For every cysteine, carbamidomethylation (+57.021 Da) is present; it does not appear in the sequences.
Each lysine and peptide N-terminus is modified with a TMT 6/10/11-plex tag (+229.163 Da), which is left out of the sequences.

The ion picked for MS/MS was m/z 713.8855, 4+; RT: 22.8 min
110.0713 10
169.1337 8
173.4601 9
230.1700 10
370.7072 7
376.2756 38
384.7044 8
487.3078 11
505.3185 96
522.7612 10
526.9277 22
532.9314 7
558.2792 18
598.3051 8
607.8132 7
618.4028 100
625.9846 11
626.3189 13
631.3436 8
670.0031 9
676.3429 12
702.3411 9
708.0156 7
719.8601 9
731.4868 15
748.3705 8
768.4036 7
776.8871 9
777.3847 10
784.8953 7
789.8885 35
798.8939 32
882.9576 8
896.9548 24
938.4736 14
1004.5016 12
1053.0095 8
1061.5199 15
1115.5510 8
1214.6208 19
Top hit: LCQHFEAVHSGTPVTNNLLEK, 99%
Calculated mass: 2851.5056 Da
Precursor mass error: +2.5 ppm
Intensity explained: 83%
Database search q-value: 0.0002
Source protein: Sperm acrosome-associated protein 9 (SPACA9, Q96E40)
Protein positions: 79-99
Peak annotations: 376.2756 [y_1], 505.3185 [y_2], 618.4028 [y_3], 731.4868 [y_4], 631.3436 [b_3], 768.4036 [b_4], 384.7044 [b_4(2+)], 522.7612 [b_6(2+)], 1115.5510 [b_7], 558.2792 [b_7(2+)], 1214.6208 [b_8], 607.8132 [b_8(2+)], 676.3429 [b_9(2+)], 719.8601 [b_10(2+)], 748.3705 [b_11(2+)], 798.8939 [b_12(2+)], 532.9314 [b_12(3+)], 896.9548 [b_14(2+)], 598.3051 [b_14(3+)], 1004.5016 [b_16(2+)], 670.0031 [b_16(3+)], 1061.5199 [b_17(2+)], 708.0156 [b_17(3+)], 487.3078 [y_2-18], 789.8885 [b_12-18(2+)], 938.4736 [b_15-18(2+)], 1053.0095 [b_17-17(2+)], 110.0713 [imm H], 230.1700 [cleaved tag]

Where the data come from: The specimen is from Homo sapiens. Conditions of this sample: material: sperm from semen; clinical group: normal. Enzyme used for proteolysis: trypsin. MS2 spectra: HCD, acquired on Orbitrap Fusion.